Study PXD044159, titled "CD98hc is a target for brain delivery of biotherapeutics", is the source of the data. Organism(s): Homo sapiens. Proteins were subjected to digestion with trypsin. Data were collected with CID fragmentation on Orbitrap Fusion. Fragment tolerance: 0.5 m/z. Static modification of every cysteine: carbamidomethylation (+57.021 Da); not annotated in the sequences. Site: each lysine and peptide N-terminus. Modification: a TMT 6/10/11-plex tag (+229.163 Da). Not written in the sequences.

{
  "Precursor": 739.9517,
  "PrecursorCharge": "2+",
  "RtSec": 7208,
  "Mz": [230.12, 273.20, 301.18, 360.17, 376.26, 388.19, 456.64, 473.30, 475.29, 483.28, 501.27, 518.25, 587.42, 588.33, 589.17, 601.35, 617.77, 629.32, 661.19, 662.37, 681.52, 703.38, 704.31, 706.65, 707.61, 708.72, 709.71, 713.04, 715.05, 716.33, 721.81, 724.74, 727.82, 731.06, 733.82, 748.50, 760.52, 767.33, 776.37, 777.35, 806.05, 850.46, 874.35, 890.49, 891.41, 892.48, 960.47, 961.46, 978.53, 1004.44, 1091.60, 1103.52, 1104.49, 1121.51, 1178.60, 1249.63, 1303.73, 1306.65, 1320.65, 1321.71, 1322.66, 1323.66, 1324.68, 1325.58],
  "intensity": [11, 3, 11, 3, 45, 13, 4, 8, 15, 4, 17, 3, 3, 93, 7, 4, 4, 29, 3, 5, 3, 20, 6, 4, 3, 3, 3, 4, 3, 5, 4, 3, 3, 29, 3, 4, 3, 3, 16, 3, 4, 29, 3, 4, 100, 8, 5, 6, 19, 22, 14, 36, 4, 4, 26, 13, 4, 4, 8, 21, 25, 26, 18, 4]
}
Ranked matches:
1. ASLQFDLVK: very strong
Formula: C63[13C]8H117N13[15N]2O18
Species: Homo sapiens
Measured neutral mass: 1477.889 Da
Peak assignments: 891.41 is b6, 588.33 is y3, 376.26 is y1, 1103.52 is b8, 629.32 is b4, 731.06 is precursor-H2O++, 850.46 is y5, 1178.60 is y8, 1004.44 is b7, 703.38 is y4, 978.53 is y6, 501.27 is b3, 776.37 is b5, 475.29 is y2, 1091.60 is y7, 388.19 is b2, 301.18 is b1, 473.30 is a3, 892.48 is b6 isotope, 589.17 is y3 isotope, 961.46 is y6-NH3, 704.31 is y4 isotope, 960.47 is y6-H2O, 601.35 is a4, 1104.49 is b8 isotope, 748.50 is a5, 483.28 is b3-H2O, 874.35 is b6-NH3, 360.17 is a2, 273.20 is a1, 777.35 is b5 isotope